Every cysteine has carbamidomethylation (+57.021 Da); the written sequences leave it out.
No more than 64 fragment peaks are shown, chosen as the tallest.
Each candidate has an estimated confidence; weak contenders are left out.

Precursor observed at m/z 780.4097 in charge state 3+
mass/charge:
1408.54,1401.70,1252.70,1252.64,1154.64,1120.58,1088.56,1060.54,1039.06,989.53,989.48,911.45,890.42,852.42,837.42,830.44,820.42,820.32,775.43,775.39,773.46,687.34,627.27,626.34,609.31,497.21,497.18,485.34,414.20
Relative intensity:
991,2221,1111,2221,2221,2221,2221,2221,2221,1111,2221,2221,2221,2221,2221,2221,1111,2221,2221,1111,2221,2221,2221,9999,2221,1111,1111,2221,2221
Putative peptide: LGFVTAGEDVVPPNLADNLELR
Estimated confidence: 90%
Mods: none
Elemental formula: C104H167N27O34
Monoisotopic mass: 2338.2169 Da
Explained intensity: 35%
Bond coverage: 6 of 21
Precursor neutral mass: 2338.207 Da
Order not shown by the fragments: L1-E8, P13-L15, A16-R22
Peak annotations:
* 830.44 = y7
* 1154.64 = y10
* 626.34 = y11^2
* 775.39 = b8
* 890.42 = b9
* 989.48 = b10
* 1088.56 = b11

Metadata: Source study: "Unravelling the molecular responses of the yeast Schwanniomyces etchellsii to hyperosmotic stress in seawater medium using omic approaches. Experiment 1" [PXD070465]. Sample conditions: organism: Schwanniomyces etchellsii; strain: CECT 11406; material: yeast cells. Peptides were generated by digestion with trypsin. Acquisition was done on TripleTOF 6600+.